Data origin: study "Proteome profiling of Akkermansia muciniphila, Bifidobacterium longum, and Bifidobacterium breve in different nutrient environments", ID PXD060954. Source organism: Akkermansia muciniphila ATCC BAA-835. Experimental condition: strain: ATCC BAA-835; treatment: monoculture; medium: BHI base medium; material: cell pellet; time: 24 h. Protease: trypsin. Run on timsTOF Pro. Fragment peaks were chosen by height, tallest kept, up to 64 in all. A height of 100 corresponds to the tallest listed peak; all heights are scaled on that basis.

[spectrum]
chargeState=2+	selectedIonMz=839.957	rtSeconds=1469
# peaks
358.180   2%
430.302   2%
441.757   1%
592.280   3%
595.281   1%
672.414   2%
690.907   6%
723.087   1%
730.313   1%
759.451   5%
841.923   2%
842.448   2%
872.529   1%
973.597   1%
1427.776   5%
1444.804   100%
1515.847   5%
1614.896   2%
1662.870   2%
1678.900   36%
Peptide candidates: {"YAPM[Oxidation]LNTLSLEGLLK": "very high"}
Mods: oxidation on M4
Formula: C76H127N17O23S
Matched intensity: 88%
Protein's organism: Akkermansia muciniphila
Observed mass: 1677.899 Da
Order taken from the database: P3-L5, T7-L8, S9-E11, G12-K15
Fragment ions: 1444.804 (y13) | 1678.900 (prec) | 1427.776 (y13-NH3) | 759.451 (y7) | 1515.847 (y14) | 592.280 (b5) | 430.302 (y4) | 358.180 (int(PM[Oxidation]L)) | 973.597 (y9)